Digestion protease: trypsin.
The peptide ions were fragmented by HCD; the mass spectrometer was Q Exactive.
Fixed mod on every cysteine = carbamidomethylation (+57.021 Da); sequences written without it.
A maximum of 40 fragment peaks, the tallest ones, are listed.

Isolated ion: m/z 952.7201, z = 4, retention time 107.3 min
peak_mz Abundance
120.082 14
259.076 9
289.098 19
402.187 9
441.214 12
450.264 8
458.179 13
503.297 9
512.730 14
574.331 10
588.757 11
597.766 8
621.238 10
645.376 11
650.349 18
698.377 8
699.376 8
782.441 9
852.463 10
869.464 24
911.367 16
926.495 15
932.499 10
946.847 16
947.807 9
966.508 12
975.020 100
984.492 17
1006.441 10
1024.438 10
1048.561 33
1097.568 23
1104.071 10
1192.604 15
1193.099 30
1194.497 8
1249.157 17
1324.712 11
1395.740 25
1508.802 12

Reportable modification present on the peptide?
Yes, the peptide bears oxidation on M2.

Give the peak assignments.
503.30 [y4]; 574.33 [y5 +A]; 645.38 [y6 +A]; 782.44 [y7 +H]; 869.46 [y8 +S]; 984.49 [y9 +D]; 1097.57 [y10 +L]; 1324.71 [y12 +NI]; 1395.74 [y13 +A]; 698.38 [y13++]; 1508.80 [y14 +I]; 926.50 [y17++ +SQQ]; 975.02 [y18++ +P]; 650.35 [y18+++]; 1048.56 [y19++ +F]; 699.38 [y19+++]; 1192.60 [y21++ +CQ]; 1249.16 [y22++ +L]; 966.51 [y26+++]; 911.37 [b8]; 1024.44 [b9 +I]; 1104.07 [y20-NH3++]; 259.08 [b2-H2O]; 458.18 [b4-H2O]; 621.24 [b5-H2O]; 1006.44 [b9-H2O]; 1194.50 [b11-H2O]; 289.10 [internal CQ]; 441.21 [internal PSQQ]; 120.08 [immonium F]; 1193.10 [y21++ isotope]

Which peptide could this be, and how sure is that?
EM[Oxidation]AQYASNITSVLCQFPSQQIANILDSHAATLNR (99%)